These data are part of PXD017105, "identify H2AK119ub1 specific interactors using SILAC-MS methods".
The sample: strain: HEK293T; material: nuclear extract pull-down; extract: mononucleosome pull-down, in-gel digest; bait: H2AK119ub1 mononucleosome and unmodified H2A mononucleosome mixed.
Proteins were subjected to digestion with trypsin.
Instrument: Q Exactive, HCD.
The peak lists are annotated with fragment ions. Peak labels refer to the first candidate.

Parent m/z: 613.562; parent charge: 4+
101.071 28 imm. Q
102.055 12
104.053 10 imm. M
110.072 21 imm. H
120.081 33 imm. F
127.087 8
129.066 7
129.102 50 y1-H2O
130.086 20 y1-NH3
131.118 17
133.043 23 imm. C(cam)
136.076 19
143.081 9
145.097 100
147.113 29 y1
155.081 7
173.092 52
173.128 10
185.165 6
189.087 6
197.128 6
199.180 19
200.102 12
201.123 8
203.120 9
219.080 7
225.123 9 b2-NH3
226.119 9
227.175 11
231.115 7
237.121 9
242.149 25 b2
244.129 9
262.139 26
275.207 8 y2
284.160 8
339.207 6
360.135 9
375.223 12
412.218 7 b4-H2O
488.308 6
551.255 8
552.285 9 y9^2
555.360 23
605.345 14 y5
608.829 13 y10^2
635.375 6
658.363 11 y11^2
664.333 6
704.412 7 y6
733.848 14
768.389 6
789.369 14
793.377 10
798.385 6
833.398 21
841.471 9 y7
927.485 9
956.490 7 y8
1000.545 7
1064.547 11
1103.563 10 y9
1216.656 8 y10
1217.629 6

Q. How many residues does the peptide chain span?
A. Its length is 21 residues.

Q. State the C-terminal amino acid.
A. It is lysine (K).

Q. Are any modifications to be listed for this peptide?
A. The answer is yes: carbamidomethylation on C7 and carbamidomethylation on C18.

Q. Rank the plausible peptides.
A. LQTSLTC[Carbamidomethyl]NSMVLFDHVGC[Carbamidomethyl]LKK
Estimated confidence: almost certain, 99%